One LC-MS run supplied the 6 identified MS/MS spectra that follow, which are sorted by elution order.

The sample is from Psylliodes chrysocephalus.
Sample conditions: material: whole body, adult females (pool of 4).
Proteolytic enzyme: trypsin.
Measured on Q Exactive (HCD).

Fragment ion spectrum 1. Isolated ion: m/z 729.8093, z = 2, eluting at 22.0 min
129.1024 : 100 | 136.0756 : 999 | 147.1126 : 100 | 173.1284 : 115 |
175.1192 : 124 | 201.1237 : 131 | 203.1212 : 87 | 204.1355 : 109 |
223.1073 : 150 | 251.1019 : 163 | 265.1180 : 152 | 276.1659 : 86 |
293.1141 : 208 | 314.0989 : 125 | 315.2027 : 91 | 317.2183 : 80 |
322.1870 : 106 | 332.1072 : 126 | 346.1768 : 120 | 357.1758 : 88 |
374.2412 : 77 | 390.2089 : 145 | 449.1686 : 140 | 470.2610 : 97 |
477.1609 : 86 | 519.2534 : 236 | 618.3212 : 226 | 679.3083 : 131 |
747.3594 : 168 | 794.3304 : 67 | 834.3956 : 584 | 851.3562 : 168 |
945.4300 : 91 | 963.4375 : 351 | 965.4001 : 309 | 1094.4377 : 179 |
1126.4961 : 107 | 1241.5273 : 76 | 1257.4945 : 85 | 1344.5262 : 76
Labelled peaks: 175.1192 y1; 276.1659 y2; 390.2089 y3; 519.2534 y4; 618.3212 y5; 747.3594 y6; 834.3956 y7; 963.4375 y8; 1126.4961 y9; 1241.5273 y10; 332.1072 b3; 945.4300 y8-H2O; 314.0989 b3-H2O; 477.1609 b4-H2O; 265.1180 internal YE-CO; 293.1141 internal YE; 136.0756 imm. Y
Candidates, best first:
#1 ESDYESEVENTR selected as M+1 [0.99]
Explained intensity: 58% | Protein: Ig-like domain-containing protein (PSYICH_LOCUS13317, A0A9P0D3B4) | Residues: 3460-3471 | Taxon: Psylliodes chrysocephalus | Residues whose order the peaks leave open: E1-S2

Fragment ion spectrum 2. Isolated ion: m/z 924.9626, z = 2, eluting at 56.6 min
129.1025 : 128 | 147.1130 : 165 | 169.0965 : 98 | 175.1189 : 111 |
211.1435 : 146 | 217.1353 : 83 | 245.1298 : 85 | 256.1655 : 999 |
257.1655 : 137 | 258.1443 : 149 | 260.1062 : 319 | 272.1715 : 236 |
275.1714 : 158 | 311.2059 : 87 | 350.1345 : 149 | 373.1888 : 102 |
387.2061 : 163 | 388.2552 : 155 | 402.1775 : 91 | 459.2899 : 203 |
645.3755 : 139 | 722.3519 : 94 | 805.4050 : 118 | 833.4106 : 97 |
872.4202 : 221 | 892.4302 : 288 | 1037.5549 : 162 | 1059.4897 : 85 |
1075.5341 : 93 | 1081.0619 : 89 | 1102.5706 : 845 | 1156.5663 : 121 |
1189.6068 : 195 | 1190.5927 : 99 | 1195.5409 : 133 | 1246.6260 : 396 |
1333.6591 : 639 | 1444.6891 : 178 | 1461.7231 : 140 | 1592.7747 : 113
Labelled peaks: 147.1130 y1; 275.1714 y2; 388.2552 y3; 459.2899 y4; 645.3755 y5; 805.4050 y6; 892.4302 y7; 1102.5706 y9; 1189.6068 y10; 1246.6260 y11; 1333.6591 y12; 1461.7231 y13; 256.1655 b3; 387.2061 b4; 129.1025 y1-H2O; 258.1443 y2-NH3; 1444.6891 y13-NH3; 722.3519 y13-H2O^2+; 211.1435 internal PL; 217.1353 internal IM-CO; 245.1298 internal IM; 260.1062 internal MQ; 373.1888 internal IMQ
Candidates, best first:
#1 AAIMQSGSPLSC(+57.02)WALQK selected as M+1 [0.99]
Explained intensity: 74% | Protein: Carboxylesterase type B domain-containing protein (PSYICH_LOCUS6585, A0A9P0CVS5) | Residues: 105-121 | Taxon: Psylliodes chrysocephalus | Residues whose order the peaks leave open: A1-I3, P9-L10

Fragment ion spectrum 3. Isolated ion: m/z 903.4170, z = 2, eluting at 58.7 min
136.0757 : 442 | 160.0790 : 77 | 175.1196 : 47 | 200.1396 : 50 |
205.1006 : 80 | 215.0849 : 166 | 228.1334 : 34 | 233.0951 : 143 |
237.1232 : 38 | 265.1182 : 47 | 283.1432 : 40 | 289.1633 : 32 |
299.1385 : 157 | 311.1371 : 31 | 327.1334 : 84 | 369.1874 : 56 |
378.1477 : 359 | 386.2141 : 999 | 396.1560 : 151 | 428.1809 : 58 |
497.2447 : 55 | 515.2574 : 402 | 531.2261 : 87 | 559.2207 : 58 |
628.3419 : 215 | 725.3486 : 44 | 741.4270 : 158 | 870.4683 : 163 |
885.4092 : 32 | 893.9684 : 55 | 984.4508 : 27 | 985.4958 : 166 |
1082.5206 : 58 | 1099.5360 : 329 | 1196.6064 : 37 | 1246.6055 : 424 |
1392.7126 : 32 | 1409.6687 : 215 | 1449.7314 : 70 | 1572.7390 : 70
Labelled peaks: 175.1196 y1; 289.1633 y3; 386.2141 y4; 515.2574 y5; 628.3419 y6; 741.4270 y7; 870.4683 y8; 985.4958 y9; 1099.5360 y10; 1246.6055 y11; 1409.6687 y12; 1572.7390 y13; 233.0951 b2; 396.1560 b3; 559.2207 b4; 369.1874 y4-NH3; 497.2447 y5-H2O; 1082.5206 y10-NH3; 215.0849 b2-H2O; 378.1477 b3-H2O; 205.1006 a2; 531.2261 a4; 237.1232 internal TY-CO; 265.1182 internal TY; 283.1432 internal YF-CO; 299.1385 internal YY-CO; 311.1371 internal YF; 327.1334 internal YY; 428.1809 internal TYY; 136.0757 imm. Y
Candidates, best first:
#1 MTYYFNDELIEPGGR selected as M+1 [0.99]
Explained intensity: 92% | Protein: Obscurin (PSYICH_LOCUS8494, A0A9P0GFX6) | Residues: 3228-3242 | Taxon: Psylliodes chrysocephalus | Residues whose order the peaks leave open: M1-T2

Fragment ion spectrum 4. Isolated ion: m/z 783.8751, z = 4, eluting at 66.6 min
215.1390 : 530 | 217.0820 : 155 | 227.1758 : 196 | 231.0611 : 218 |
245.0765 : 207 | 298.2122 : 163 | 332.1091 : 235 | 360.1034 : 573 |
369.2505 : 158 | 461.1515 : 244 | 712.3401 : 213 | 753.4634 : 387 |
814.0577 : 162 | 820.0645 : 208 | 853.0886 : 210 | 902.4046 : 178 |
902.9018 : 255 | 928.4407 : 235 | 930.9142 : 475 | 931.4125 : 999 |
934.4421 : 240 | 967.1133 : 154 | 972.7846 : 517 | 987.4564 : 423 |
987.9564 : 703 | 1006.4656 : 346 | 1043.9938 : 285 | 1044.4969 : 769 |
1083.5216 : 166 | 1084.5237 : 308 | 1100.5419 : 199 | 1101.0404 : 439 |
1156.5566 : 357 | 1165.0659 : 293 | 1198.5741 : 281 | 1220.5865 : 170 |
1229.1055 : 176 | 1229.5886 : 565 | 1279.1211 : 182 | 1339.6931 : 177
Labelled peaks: 928.4407 y7; 1198.5741 y10; 902.4046 y15^2+; 930.9142 y16^2+; 987.4564 y17^2+; 1043.9938 y18^2+; 1100.5419 y19^2+; 1229.1055 y21^2+; 215.1390 b2; 1220.5865 y21-NH3^2+; 332.1091 internal TDD; 360.1034 internal DDE; 461.1515 internal TDDE; 902.9018 y15^2+ isotope; 931.4125 y16^2+ isotope; 987.9564 y17^2+ isotope; 1044.4969 y18^2+ isotope; 1101.0404 y19^2+ isotope
Candidates, best first:
#1 LTDDEVEQLLLGHEDSHGNVNYEEFVK selected as M+3 [0.85]
Explained intensity: 56% | Protein: EF-hand domain-containing protein (PSYICH_LOCUS14015, A0A9P0DCN2) | Residues: 116-142 | Taxon: Psylliodes chrysocephalus | Residues whose order the peaks leave open: L1-T2, D3-V6, E7-Q8, H13-H17, G18-V20, N21-K27

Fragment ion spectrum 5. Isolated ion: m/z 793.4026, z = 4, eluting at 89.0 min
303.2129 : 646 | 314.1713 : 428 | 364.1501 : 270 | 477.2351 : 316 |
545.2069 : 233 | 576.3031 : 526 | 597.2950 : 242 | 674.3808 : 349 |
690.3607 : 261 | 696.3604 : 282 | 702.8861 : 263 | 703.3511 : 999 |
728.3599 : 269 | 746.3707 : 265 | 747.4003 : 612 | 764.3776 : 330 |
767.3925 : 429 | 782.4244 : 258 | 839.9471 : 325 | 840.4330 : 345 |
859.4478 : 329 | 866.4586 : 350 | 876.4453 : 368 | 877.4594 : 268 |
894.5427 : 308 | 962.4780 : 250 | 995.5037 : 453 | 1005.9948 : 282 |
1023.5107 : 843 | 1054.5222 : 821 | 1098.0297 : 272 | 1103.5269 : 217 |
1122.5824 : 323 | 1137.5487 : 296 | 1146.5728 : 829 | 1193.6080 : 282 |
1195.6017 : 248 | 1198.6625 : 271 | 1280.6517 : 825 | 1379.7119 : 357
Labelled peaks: 303.2129 y2; 747.4003 y6; 876.4453 y7; 1023.5107 y8; 1122.5824 y9; 1193.6080 y10; 1280.6517 y11; 1379.7119 y12; 690.3607 y12^2+; 782.4244 y14^2+; 839.9471 y15^2+; 962.4780 y17^2+; 1005.9948 y18^2+; 1054.5222 y19^2+; 703.3511 y19^3+; 1098.0297 y20^2+; 1146.5728 y21^2+; 995.5037 y27^3+; 314.1713 b3; 477.2351 b4; 576.3031 b5; 764.3776 b7; 877.4594 b8; 1137.5487 y21-H2O^2+; 746.3707 b7-H2O; 859.4478 b8-H2O; 364.1501 internal AEY; 545.2069 internal PSNMD
Candidates, best first:
#1 LAEYVSTLPSPSNMDALVSAVFESLEDKR selected as M+2 [0.99]
Explained intensity: 77% | Protein: Constitutive coactivator of PPAR-gamma-like protein 1 homolog (PSYICH_LOCUS257, A0A9P0G7I8) | Residues: 283-311 | Taxon: Psylliodes chrysocephalus | Residues whose order the peaks leave open: L1-A2, S6-T7, N13-M14, A16-L17, S24-D27, K28-R29

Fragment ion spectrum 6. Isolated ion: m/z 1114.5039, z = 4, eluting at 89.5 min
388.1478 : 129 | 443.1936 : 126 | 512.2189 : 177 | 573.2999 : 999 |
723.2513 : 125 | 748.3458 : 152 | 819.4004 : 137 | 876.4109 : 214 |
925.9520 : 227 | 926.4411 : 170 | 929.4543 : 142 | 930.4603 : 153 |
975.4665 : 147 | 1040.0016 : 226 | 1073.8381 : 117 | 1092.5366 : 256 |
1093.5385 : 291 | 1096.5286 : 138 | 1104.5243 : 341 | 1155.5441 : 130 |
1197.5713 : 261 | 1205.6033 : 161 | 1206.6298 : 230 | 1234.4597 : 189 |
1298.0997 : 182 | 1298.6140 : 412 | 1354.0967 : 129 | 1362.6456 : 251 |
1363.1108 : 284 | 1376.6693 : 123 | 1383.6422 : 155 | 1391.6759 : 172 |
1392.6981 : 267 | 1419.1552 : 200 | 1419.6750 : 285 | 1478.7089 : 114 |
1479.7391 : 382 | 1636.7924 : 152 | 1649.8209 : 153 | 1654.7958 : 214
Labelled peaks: 1636.7924 y13; 876.4109 y14^2+; 925.9520 y15^2+; 975.4665 y16^2+; 1040.0016 y17^2+; 1104.5243 y18^2+; 1197.5713 y19^2+; 1298.0997 y21^2+; 1362.6456 y22^2+; 1419.1552 y23^2+; 1073.8381 y27^3+; 388.1478 b4; 723.2513 b7; 1234.4597 b12; 1354.0967 y22-NH3^2+; 512.2189 internal PPGME
Candidates, best first:
#1 DSQGYDGPPGMEPDGIIESNWEEVVDNFDDMNLKEELLR selected as M+2 [0.85]
Explained intensity: 35% | Protein: Eukaryotic initiation factor 4A (PSYICH_LOCUS13145, A0A9P0GLY0) | Residues: 22-60 | Taxon: Psylliodes chrysocephalus | Residues whose order the peaks leave open: D1-G4, Y5-G7, P8-E12, P13-I16, S19-N20, N27-R39